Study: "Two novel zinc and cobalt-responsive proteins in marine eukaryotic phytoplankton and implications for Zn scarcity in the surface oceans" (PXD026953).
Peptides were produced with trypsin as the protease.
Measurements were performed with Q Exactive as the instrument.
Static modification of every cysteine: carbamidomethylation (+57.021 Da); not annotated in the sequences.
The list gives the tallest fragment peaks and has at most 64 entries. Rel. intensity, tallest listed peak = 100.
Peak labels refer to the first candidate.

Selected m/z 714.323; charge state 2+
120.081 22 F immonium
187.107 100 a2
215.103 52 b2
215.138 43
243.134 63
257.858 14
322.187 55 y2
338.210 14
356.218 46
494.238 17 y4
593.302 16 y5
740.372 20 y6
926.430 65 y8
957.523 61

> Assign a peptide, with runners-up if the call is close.
DVTGEGEFVGDFR
Est. probability: 99%
Other candidates: none

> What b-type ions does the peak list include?
b2.

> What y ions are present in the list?
y2, y4, y5, y6 and y8.

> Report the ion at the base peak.
m/z 187.107 is due to a2, that is, the first 2 residues (DV), charge 1+, minus CO.